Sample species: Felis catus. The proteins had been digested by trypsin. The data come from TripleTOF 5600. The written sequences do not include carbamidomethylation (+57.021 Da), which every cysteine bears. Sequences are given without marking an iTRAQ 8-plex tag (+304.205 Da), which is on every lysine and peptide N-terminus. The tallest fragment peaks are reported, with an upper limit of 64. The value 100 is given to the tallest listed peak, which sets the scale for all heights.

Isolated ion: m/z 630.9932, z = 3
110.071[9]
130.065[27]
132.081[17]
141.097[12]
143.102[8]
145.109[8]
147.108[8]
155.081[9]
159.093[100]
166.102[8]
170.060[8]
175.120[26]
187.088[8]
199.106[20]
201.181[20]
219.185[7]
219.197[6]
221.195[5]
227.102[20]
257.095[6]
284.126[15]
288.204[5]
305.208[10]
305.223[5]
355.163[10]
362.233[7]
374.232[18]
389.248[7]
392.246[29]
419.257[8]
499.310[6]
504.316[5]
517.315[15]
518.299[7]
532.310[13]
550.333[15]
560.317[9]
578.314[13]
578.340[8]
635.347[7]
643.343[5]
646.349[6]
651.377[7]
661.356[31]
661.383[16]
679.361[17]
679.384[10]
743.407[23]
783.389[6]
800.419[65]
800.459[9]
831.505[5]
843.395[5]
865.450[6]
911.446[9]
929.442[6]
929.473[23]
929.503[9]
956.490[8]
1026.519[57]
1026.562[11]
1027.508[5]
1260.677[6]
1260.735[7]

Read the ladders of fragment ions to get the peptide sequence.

A precursor at m/z 630.9932 with charge 3+ means a neutral mass of 1889.958 Da.

In the y series, reading runs from the C-terminus and begins at water plus a proton (19.018):
y1 175.120: +156.102 = R
y2 288.204: +113.084 = L/I
y3 389.248: +101.044 = T
y4 517.315: +128.067 = Q
y5 646.349: +129.034 = E
y6 743.407: +97.058 = P
y7 800.419: +57.012 = G
y8 929.473: +129.054 = E
y9 1026.519: +97.046 = P
Beyond the last y ion, up to the whole peptide (MH+): 864.45 = a gap of unknown composition

Series: b; read from: N-terminus; start: a proton (1.007):
b1 392.246: +391.239 = S with the terminal +304.21
b2 578.314: +186.068 = W
b3 679.361: +101.047 = T
b4 865.450: +186.089 = W

So the match is SWTWPEGPEQTLR, and its mass works out to 1889.958 Da. The steps do not tell L from I, so the letters chosen there are not shown by the ladders.

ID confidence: secure, 99%
Marked peaks:
- internal-GP, 155.081
- Imm-W, 159.093
- y1, 175.120
- internal-PE-CO, 199.106
- internal-PE, 227.102
- internal-PEG, 284.126
- y2, 288.204
- internal-PEQ, 355.163
- y3, 389.248
- b1, 392.246
- y4, 517.315
- a2, 550.333
- b2-H2O, 560.317
- b2, 578.314
- y5, 646.349
- a3, 651.377
- b3-H2O, 661.356
- b3, 679.361
- y6, 743.407
- y7-NH3, 783.389
- y7, 800.419
- b4, 865.450
- y8-H2O, 911.446
- y8, 929.473
- y9, 1026.519